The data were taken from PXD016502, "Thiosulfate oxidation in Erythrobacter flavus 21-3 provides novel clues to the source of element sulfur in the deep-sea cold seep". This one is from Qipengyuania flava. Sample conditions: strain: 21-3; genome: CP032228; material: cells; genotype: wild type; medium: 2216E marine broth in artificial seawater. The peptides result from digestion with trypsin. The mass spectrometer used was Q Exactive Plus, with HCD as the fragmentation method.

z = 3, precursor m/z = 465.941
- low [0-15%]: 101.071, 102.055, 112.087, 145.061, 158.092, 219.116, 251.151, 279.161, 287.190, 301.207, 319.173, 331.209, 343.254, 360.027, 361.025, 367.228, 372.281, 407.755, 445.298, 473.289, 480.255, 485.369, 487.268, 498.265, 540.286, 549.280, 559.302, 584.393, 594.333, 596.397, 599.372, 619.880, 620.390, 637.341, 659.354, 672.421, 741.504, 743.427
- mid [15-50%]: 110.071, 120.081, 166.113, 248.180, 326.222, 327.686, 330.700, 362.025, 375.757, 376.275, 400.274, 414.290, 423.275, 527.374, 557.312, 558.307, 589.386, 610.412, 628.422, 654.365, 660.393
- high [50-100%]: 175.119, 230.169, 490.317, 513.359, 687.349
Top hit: [+229.1629]-GLLM[+15.9949]M[+15.9949]VNK[+229.1629], 0.99
Formula: C55[13C]8H112N12[15N]2O16S2
Calculated mass: 1394.8031 Da
Backbone bonds with an ion: 7 of 7
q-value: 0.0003
Organism: Qipengyuania flava
Residues whose order the peaks leave open: none
Fragment ions: 230.169: intact tag, 287.190: b1, 372.281: a2, 376.275: y1, 400.274: b2, 473.289: y2-NH3, 485.369: a3, 490.317: y2, 513.359: b3, 589.386: y3, 596.397: b4-CH4SO, 660.393: b4, 672.421: y4-CH4SO, 743.427: b5-CH4SO
Looks chimeric with: [+229.1629]-ALLTLPPERR [z=3] - 175.119: y1, 414.290: b2, 527.374: b3, 557.312: y4, 628.422: b4, 654.365: y5, 741.504: b5